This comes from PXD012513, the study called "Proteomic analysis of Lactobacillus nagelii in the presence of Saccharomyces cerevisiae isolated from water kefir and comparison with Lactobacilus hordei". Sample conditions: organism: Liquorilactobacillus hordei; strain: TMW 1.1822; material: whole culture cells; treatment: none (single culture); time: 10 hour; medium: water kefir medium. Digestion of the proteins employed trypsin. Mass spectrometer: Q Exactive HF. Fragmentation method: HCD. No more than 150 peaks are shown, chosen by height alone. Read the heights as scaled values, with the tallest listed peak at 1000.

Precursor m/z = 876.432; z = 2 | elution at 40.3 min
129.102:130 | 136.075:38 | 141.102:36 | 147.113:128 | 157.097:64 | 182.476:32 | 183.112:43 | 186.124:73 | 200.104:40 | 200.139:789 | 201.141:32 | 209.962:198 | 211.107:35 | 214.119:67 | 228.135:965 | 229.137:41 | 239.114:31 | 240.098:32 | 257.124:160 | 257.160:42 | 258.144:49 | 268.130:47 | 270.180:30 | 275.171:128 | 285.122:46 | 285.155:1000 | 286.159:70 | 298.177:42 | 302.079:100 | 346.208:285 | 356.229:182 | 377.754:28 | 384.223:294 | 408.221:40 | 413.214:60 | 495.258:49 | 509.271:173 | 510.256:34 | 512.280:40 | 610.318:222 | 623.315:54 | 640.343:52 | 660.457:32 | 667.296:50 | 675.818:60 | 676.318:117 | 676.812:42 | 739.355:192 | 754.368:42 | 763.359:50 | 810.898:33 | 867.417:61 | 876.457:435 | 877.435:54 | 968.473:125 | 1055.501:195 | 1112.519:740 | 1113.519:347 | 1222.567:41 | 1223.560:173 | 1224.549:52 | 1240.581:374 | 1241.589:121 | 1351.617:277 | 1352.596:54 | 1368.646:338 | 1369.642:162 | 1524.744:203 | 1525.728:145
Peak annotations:
- b3, 285.155
- b2, 228.135
- a2, 200.139
- y10, 1112.519
- y11, 1240.581
- y10 isotope, 1113.519
- y12, 1368.646
- b4, 384.223
- y3, 346.208
- y12-NH3, 1351.617
- y5, 610.318
- y14, 1524.744
- y9, 1055.501
- y6, 739.355
- a4, 356.229
- y4, 509.271
- y11-NH3, 1223.560
- y12 isotope, 1369.642
- QQ internal, 257.124
- y1-H2O, 129.102
- y2, 275.171
- y1, 147.113
- y8, 968.473
- y11 isotope, 1241.589
- y12-NH3 2+, 676.318
- b3 isotope, 286.159
- GV internal, 157.097
- y7, 867.417
- y12-H2O 2+, 675.818
- GVQQ internal, 413.214
- b6-NH3, 623.315
- b6, 640.343
- y2-NH3, 258.144
- b5-NH3, 495.258
- b3-NH3, 268.130
- a3, 257.160
- b2 isotope, 229.137
- y11-H2O, 1222.567
- AQ internal, 200.104
- b5, 512.280
- immonium Y, 136.075
- b2-NH3, 211.107
- y15-NH3 2+, 810.898
- a2 isotope, 201.141
- IGV internal, 270.180
Best hit: NIGVQQGSTQETYAQK
Probability correct: 99%
Modified residues: none | Formula: C73H118N22O28 | Matched intensity: 83% | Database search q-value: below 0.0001 | Protein: Glutamate ABC transporter substrate-binding protein (BSQ49_12320, A0A3Q8CYI4) | Position in protein: 155-170 | Neutral mass: 1750.849 Da | Order taken from the database: N1-I2